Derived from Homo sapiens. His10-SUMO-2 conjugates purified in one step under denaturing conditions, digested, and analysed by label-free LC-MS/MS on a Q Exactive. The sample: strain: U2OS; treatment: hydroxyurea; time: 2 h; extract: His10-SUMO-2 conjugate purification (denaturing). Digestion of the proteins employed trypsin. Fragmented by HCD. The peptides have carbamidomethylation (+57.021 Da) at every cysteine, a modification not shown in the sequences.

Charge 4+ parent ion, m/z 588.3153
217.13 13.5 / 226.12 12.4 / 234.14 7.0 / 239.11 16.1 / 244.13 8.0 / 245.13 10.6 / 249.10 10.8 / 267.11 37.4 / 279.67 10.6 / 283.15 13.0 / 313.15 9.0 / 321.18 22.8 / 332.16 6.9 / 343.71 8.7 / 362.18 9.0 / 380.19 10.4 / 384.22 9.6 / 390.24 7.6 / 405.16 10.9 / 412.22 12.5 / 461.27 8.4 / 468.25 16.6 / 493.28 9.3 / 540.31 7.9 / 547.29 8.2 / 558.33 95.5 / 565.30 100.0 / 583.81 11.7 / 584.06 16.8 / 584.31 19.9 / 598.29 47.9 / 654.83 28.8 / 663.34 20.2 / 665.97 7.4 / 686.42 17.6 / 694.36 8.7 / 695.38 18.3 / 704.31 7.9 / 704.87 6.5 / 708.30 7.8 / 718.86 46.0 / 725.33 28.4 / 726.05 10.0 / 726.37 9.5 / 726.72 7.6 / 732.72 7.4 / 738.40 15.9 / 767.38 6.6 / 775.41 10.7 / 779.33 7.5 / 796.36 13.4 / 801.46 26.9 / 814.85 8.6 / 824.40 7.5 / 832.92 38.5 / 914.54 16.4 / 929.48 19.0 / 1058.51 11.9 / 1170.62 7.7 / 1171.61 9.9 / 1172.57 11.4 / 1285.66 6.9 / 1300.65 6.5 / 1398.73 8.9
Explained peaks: y4 (390.24), y5 +A (461.27), y6 +P (558.33), y6^2 (279.67), y7 +K (686.42), y7^2 (343.71), y8 +D (801.46), y9 +L (914.54), y17^2 (929.48), y19^3 +LL (695.38), y20^3 +E (738.40), b2 +HE (267.11), b3 +L (380.19), b4 +L (493.28), b10^2 (598.29), b11^2 +L (654.83), b12^2 +Q (718.86), b13^2 +L (775.41), b14^2 +D (832.92), y6-H2O (540.31), b2-H2O (249.10), b3-H2O (362.18), b14-NH3^2 (824.40), a2 (239.11), parent-H2O^4 (583.81), parent-NH3^4 (584.06), internal DK (244.13), internal PASG (313.15), internal KPAS (384.22), internal DKPA (412.22), parent-NH3^4+i (584.31)
What it could be:
1. HELLNSTREDLQLDKPASGVK: secure, 99%
Chemical formula: C100H168N30O35; Monoisotopic mass: 2349.2288 Da; Mass error: +1.4 ppm; Backbone bonds with an ion: 12 of 20; Protein match: General transcription factor II-I (GTF2I, P78347); Taxon: Homo sapiens; Precursor neutral mass: 2349.232 Da; Order not fixed by the main ion series: N5-D10, S18-K21